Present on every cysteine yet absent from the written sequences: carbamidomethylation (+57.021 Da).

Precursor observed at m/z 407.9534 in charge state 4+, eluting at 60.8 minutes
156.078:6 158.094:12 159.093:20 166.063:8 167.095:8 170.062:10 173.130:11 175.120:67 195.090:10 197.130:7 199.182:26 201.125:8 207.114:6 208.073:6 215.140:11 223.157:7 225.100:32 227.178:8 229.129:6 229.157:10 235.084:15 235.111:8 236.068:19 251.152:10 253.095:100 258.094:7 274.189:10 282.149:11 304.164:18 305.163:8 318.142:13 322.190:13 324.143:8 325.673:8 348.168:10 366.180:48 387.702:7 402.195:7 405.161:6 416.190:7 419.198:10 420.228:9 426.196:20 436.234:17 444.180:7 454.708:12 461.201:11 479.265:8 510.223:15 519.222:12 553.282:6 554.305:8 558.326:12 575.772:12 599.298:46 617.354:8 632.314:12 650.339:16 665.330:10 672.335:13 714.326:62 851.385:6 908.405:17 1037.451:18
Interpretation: IDHLIEGHDYNFR
Conf.: confident, 99%
Chemical formula: C73H105N21O22; Matched intensity: 62%; Cleavages seen: 10 of 12; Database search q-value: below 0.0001; Precursor neutral mass: 1627.784 Da
Peak annotations: 158.094 -> y1-NH3; 167.095 -> int(GH-CO); 175.120 -> y1; 195.090 -> int(GH); 199.182 -> int(LI-CO); 201.125 -> a2; 223.157 -> int(HL-CO); 225.100 -> int(DH-CO); 227.178 -> int(LI); 251.152 -> int(HL); 253.095 -> int(DH); 305.163 -> y2-NH3; 322.190 -> y2; 348.168 -> b3-H2O; 366.180 -> b3; 426.196 -> y6 2+; 436.234 -> y3; 454.708 -> y7 2+; 479.265 -> b4; 510.223 -> y8-H2O 2+; 575.772 -> y9 2+; 599.298 -> y4; 632.314 -> y10 2+; 714.326 -> y5; 851.385 -> y6; 908.405 -> y7; 1037.451 -> y8

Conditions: The sample under study is from Bombyx mori. The sample: material: whole animal; time: egg, freshly laid (white); stage: egg. Peptides were generated by digestion with trypsin. Recorded with HCD fragmentation (instrument: Orbitrap Exploris 480).